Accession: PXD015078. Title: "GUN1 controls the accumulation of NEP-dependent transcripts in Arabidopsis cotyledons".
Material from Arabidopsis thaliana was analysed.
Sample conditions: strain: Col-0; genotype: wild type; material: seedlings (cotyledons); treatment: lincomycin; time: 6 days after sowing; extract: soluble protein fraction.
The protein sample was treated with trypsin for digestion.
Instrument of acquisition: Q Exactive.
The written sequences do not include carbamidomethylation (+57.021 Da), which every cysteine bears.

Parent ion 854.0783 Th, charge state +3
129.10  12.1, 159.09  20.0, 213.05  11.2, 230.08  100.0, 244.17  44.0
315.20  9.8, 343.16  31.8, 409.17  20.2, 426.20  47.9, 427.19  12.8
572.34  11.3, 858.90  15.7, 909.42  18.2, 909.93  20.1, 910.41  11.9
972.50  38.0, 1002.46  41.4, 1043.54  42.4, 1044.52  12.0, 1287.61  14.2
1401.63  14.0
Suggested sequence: DNLTLWTSDLNDEAGDDIKEAPK - 99%
Modifications: none
Precursor error: +6.0 ppm
Matched intensity: 88%
Bond coverage: 12 of 22
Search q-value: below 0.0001
Fragment annotation: b2 230.08, b4-H2O 426.20, y2 244.17, y10 1043.54, y18++ 1002.46, y9 972.50, b3 343.16, Imm-W 159.09, y17++ 909.42, y16++ 858.90, y12 1287.61, y13 1401.63, b4-NH3 427.19, y1-H2O 129.10, y5 572.34, b2-NH3 213.05, y3 315.20